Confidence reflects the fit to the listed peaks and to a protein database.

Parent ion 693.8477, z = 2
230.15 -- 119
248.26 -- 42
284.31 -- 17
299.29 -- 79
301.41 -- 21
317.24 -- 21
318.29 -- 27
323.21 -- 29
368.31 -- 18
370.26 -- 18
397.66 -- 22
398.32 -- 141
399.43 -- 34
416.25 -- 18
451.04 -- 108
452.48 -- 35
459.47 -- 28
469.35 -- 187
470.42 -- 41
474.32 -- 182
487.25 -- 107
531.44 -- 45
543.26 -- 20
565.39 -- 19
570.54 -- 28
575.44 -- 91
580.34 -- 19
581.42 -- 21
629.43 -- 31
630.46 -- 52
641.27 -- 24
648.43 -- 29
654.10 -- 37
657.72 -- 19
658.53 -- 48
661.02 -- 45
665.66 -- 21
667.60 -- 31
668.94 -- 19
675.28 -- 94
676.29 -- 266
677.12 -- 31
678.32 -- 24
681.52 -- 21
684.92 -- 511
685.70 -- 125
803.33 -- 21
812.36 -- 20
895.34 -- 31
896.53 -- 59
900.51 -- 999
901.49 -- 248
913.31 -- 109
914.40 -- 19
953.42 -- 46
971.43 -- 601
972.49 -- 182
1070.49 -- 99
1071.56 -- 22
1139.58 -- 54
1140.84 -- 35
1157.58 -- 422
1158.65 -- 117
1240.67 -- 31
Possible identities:
  TQSVAPNNTPETK (prob. 99%)
Chemical formula: C57H95N17O23 | Theoretical neutral mass: 1385.6787 Da | Matched intensity: 77% | Bond coverage: 9 of 12 | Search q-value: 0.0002 | Stretches of unproven order: T1-Q2, P10-E11
Explained peaks: 248.26: y2, 474.32: y4, 575.44: y5, 803.33: y7, 900.51: y8, 451.04: y8 2+, 971.43: y9, 1070.49: y10, 1157.58: y11, 230.15: b2, 317.24: b3, 416.25: b4, 487.25: b5, 812.36: b8, 913.31: b9, 1240.67: b12, 953.42: y9-H2O, 299.29: b3-H2O, 398.32: b4-H2O, 469.35: b5-H2O, 896.53: b9-NH3, 684.92: parent-H2O 2+, 399.43: b4-H2O iso1, 470.42: b5-H2O iso1, 901.49: y8 iso1, 914.40: b9 iso1, 972.49: y9 iso1, 1071.56: y10 iso1, 1158.65: y11 iso1

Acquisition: Species in the dataset: Bathymodiolus thermophilus and Bathymodiolus azoricus. Recorded for this sample: material: gill tissue. Digestion enzyme: trypsin. Fragment m/z values are accurate only to about 0.5.